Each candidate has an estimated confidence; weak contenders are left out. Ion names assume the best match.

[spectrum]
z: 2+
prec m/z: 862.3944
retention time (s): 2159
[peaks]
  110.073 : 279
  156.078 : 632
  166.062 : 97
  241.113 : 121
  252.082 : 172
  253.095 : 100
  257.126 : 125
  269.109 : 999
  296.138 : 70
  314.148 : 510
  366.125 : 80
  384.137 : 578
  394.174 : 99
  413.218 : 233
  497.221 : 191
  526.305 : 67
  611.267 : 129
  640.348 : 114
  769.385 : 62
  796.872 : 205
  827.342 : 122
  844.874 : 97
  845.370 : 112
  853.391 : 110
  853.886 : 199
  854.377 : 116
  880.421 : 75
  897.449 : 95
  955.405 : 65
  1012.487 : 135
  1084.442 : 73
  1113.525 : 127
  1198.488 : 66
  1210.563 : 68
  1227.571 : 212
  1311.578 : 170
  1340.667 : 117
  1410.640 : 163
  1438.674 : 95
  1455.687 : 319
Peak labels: 110.073 -> imm. H, 156.078 -> y1, 241.113 -> a2, 253.095 -> internal HD, 257.126 -> y2, 269.109 -> b2, 296.138 -> y3-H2O, 314.148 -> y3, 366.125 -> b3-H2O, 384.137 -> b3, 413.218 -> y4, 497.221 -> b4, 526.305 -> y5, 611.267 -> b5, 640.348 -> y6, 769.385 -> y7, 796.872 -> y14 2+, 827.342 -> b7, 853.391 -> precursor-H2O 2+, 853.886 -> precursor-NH3 2+, 880.421 -> y8-NH3, 897.449 -> y8, 955.405 -> b8, 1012.487 -> y9, 1084.442 -> b9, 1113.525 -> y10, 1198.488 -> b10, 1227.571 -> y11, 1311.578 -> b11, 1340.667 -> y12, 1410.640 -> b12, 1455.687 -> y13
Best match: MHDLNTDQENLVGTH
Probability: 99%
PTMs: none
Theoretical neutral mass: 1722.7631 Da
Error: +6.4 ppm
Cleavages seen: 14 of 14
Protein: Mitotic checkpoint protein BUB3 (BUB3, O43684)
Residues: 81-95
Organism: Homo sapiens
Neutral mass: 1722.774 Da

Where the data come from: The material is from Homo sapiens. Fragmentation mode: HCD.